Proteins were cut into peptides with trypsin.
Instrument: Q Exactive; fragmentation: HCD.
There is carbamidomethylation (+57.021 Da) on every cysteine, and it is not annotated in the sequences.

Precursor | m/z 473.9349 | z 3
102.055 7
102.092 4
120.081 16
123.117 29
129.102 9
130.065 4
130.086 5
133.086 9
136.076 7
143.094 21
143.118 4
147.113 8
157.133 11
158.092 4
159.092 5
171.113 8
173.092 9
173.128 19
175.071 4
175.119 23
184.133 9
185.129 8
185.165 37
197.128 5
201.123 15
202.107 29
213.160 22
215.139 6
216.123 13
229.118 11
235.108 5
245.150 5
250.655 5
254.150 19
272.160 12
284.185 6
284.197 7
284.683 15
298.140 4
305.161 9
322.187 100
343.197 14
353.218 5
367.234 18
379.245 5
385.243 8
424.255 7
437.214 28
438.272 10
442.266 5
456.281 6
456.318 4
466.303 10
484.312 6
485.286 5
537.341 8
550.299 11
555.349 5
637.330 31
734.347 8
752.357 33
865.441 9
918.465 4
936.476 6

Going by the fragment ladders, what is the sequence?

The 3+ precursor ion, m/z 473.9349, has neutral mass 1418.783 Da.

In the y series, reading runs from the C-terminus and begins at water plus a proton (19.018):
y1 175.119: +156.101 = R
y2 322.187: +147.068 = F
y3 437.214: +115.027 = D
y4 550.299: +113.085 = L/I
y5 637.330: +87.031 = S
y6 752.357: +115.027 = D
y7 865.441: +113.084 = L/I
y8 936.476: +71.035 = A
Mass difference, last y ion to MH+: 483.31 = a gap that this step does not resolve

b ions read from the N-terminal end; the starting point is a proton (1.007):
b2 213.160: +212.153 = a mass that would fit L/I + V
b3 284.197: +71.037 = A
b4 385.243: +101.046 = T
b5 484.312: +99.069 = V
b6 555.349: +71.037 = A

Reading, N- to C-terminus: [212.153 Da]ATVALDSLDFR (unresolved stretches are given as masses). Leu and Ile weigh the same, so both are written L.

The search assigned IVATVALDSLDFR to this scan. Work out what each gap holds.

212.153 = IV (calculated 212.152)
The peptide's calculated mass is 1418.777 Da.

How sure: 99%
Fragment annotation:
y1 +R	175.119
y2 +F	322.187
y3 +D	437.214
y4 +L	550.299
y5 +S	637.330
y6 +D	752.357
y7 +L	865.441
y8 +A	936.476
b2 +IV	213.160
b3 +A	284.197
b4 +T	385.243
b5 +V	484.312
b6 +A	555.349
y1-NH3	158.092
y2-NH3	305.161
y6-H2O	734.347
y8-H2O	918.465
b4-H2O	367.234
b5-H2O	466.303
b6-H2O	537.341
a2	185.165
a5	456.318
int(VA-CO)	143.118
int(AL-CO)	157.133
int(VA)	171.113
int(AT)	173.092
int(TV-CO)	173.128
int(AL)	185.129
int(TV)	201.123
int(LD)	229.118
int(VAT-H2O)	254.150
int(VAT)	272.160
int(ATVA)	343.197
imm. F	120.081